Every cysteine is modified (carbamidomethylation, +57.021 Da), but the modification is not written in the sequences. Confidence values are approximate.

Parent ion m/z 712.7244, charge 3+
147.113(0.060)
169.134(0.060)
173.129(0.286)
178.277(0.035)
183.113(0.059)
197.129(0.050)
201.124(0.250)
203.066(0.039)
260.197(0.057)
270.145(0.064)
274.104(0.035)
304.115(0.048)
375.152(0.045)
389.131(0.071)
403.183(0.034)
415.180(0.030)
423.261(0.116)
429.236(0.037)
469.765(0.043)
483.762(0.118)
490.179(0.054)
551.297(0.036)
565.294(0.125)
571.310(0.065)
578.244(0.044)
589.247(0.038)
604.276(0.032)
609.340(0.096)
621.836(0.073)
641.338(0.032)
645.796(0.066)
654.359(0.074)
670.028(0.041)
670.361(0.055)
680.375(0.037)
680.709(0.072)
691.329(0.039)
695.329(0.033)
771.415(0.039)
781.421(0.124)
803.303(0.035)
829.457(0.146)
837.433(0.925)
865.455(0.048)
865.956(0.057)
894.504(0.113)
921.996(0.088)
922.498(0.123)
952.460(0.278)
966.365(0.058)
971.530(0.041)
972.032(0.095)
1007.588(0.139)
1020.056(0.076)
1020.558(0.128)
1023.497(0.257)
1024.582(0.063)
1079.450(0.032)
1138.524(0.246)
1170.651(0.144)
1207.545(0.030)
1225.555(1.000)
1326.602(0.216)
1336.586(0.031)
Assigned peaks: y(1) +K at 147.113; y(6) at 781.421; y(7) +I at 894.504; y(8) +L at 1007.588; y(9) +Y at 1170.651; y(10)++ +H at 654.359; y(12)++ +PH at 771.415; y(14)++ +ST at 865.455; y(15)++ +I at 921.996; y(16)++ +V at 971.530; y(17)++ +P at 1020.056; y(17)+++ at 680.375; b(8) at 829.457; b(9)++ +H at 483.762; b(10)++ +Y at 565.294; b(11)++ +L at 621.836; y(17)+++ isotope at 680.709; y(14)++ isotope at 865.956; y(15)++ isotope at 922.498; y(17)++ isotope at 1020.558
Leading candidate: PPVISTPHHYLISIYRDK
Chance of being right: 99%
Modified residues: none
Formula: C100H154N26O26
Precursor mass error: -0.6 ppm
Backbone bonds with an ion: 11 of 17
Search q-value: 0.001
Neutral mass: 2135.151 Da
Cleavage: one end was not made by the enzyme
Order not fixed by the main ion series: S5-T6, P7-H8, S13-D17

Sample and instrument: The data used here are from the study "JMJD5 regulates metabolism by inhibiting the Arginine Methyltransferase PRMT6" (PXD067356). Species listed for the study: Homo sapiens and Mus musculus. The sample: genotype: JMJD5 catalytically dead mutant. Protein digestion was performed with trypsin. The spectra come from Orbitrap Fusion Lumos, and fragmentation was by HCD.